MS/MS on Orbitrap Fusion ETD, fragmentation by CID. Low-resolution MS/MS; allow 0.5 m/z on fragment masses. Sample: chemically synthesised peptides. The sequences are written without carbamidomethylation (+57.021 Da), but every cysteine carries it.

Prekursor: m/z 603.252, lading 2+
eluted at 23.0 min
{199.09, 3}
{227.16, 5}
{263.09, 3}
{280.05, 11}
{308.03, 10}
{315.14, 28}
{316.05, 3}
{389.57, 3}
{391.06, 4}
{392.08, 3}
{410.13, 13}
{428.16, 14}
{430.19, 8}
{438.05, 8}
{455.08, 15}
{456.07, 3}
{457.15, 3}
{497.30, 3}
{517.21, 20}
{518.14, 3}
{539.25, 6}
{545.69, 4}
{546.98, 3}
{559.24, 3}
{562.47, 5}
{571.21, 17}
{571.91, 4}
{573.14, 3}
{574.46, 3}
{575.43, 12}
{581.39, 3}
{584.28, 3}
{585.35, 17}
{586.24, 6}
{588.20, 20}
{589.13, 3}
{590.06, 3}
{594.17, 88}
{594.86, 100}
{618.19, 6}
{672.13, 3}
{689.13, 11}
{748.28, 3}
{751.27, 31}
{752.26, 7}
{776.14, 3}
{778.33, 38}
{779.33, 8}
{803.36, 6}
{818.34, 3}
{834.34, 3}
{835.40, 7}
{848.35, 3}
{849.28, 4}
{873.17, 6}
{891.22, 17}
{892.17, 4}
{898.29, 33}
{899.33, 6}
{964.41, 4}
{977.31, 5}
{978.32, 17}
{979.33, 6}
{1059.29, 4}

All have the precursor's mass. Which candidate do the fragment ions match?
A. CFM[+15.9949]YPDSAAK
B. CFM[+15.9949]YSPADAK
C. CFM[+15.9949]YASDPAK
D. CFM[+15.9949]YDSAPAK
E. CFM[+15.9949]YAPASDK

C; CFM[+15.9949]YASDPAK. The counts of b and y ions that match are 7 for A, 8 for B, 13 for C, 9 for D and 9 for E.

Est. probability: 99%
What each peak is:
594.17 → prec-H2O²⁺
898.29 → y8
751.27 → y7
315.14 → y3
517.21 → y5
588.20 → y6
571.21 → y6-NH3
891.22 → b7
455.08 → b3
689.13 → b5
280.05 → a2
308.03 → b2
438.05 → b3-NH3
430.19 → y4
752.26 → y7 isotope
899.33 → y8 isotope
873.17 → b7-H2O
618.19 → b4
1059.29 → b9
892.17 → b7 isotope
589.13 → y6 isotope
776.14 → b6
518.14 → y5 isotope
456.07 → b3 isotope